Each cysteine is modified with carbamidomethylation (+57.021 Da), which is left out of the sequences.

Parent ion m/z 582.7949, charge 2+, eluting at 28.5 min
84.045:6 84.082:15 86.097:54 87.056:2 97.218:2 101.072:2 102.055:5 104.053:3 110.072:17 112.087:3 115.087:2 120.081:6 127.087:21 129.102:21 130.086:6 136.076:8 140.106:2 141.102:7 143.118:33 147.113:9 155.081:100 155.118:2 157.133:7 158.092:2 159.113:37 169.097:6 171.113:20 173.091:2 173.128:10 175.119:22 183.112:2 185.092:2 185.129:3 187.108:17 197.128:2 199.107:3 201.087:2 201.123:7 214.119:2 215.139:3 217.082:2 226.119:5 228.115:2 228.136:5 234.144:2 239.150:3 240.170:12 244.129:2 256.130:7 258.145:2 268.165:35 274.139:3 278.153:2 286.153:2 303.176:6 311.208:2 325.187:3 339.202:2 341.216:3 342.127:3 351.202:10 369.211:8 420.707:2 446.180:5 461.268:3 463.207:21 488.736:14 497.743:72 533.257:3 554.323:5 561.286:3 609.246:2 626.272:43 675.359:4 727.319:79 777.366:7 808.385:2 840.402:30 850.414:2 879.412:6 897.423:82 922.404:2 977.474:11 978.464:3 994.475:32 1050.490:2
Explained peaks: 175.119 -> y1+ | 303.176 -> y2+ | 463.207 -> y3+ | 626.272 -> y4+ | 727.319 -> y5+ | 840.402 -> y6+ | 420.707 -> y6++ | 897.423 -> y7+ | 994.475 -> y8+ | 497.743 -> y8++ | 533.257 -> y9++ | 171.113 -> b2+ | 268.165 -> b3+ | 325.187 -> b4+ | 158.092 -> y1-NH3+ | 286.153 -> y2-NH3+ | 446.180 -> y3-NH3+ | 609.246 -> y4-NH3+ | 879.412 -> y7-H2O+ | 488.736 -> y8-H2O++ | 143.118 -> a2+ | 240.170 -> a3+ | 127.087 -> int PG-CO | 141.102 -> int AP-CO | 155.081 -> int PG | 169.097 -> int AP | 197.128 -> int LT-H2O | 215.139 -> int LT | 226.119 -> int APG | 339.202 -> int APGL | 369.211 -> int PGLT | 84.045 -> imm. Q-NH3 | 86.097 -> imm. L/I | 101.072 -> imm. Q | 112.087 -> imm. R-NH3 | 136.076 -> imm. Y
Possible sequences:
* VAPGLTYCQR, almost certain
Chemical formula: C50H81N15O15S
Monoisotopic mass: 1163.5757 Da
Intensity explained: 73%
From protein: Polyketide TA biosynthesis protein TaC (taC, Q1D5E5)
Species: Myxococcus xanthus

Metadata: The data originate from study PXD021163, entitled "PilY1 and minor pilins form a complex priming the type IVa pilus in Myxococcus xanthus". The origin of the sample is Myxococcus xanthus DK 1622. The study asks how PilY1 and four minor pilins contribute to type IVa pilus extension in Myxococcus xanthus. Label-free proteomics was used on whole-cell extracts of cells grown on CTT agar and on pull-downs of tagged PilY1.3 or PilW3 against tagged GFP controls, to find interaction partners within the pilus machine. Conditions of this sample: strain: DK1622 derivative. Protease used: trypsin. MS instrument: Q Exactive.